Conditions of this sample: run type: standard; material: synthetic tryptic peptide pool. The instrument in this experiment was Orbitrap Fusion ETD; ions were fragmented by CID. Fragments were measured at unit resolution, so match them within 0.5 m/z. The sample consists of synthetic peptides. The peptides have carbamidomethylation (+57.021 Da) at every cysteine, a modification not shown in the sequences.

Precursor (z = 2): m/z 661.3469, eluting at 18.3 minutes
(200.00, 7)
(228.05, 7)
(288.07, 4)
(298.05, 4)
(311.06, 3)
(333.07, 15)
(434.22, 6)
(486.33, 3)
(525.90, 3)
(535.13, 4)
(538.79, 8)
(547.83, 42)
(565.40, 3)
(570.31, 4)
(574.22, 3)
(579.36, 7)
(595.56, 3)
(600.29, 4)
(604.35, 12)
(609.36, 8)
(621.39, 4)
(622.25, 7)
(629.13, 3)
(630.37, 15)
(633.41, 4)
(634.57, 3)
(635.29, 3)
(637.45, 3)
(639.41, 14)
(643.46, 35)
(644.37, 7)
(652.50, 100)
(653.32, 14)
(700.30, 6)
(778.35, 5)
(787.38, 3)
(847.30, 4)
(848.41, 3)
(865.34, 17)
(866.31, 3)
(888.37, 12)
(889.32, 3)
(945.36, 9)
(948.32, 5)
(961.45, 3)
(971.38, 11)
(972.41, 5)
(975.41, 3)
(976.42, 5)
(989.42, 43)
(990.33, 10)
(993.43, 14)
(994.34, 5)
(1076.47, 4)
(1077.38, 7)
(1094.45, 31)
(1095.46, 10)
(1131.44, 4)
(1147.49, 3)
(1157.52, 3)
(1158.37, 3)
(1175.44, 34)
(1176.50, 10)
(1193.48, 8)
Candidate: NLTQSRSTTWK 0.99
Modifications: none
Elemental formula: C56H92N18O19
Theoretical neutral mass: 1320.6786 Da
Precursor mass error: +0.5 ppm
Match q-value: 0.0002
Neutral mass: 1320.679 Da
Order not fixed by the main ion series: none
Labelled peaks: 333.07 (y2), 434.22 (y3), 535.13 (y4), 622.25 (y5), 778.35 (y6), 865.34 (y7), 993.43 (y8), 1094.45 (y9), 547.83 (y9++), 604.35 (y10++), 228.05 (b2), 700.30 (b6), 787.38 (b7), 888.37 (b8), 989.42 (b9), 1175.44 (b10), 847.30 (y7-H2O), 975.41 (y8-H2O), 976.42 (y8-NH3), 1076.47 (y9-H2O), 1077.38 (y9-NH3), 538.79 (y9-H2O++), 311.06 (b3-H2O), 971.38 (b9-H2O), 1157.52 (b10-H2O), 1158.37 (b10-NH3), 200.00 (a2), 961.45 (a9), 1147.49 (a10), 652.50 (precursor-H2O++), 866.31 (y7 13C), 889.32 (b8 13C), 990.33 (b9 13C), 994.34 (y8 13C), 1095.46 (y9 13C), 1176.50 (b10 13C)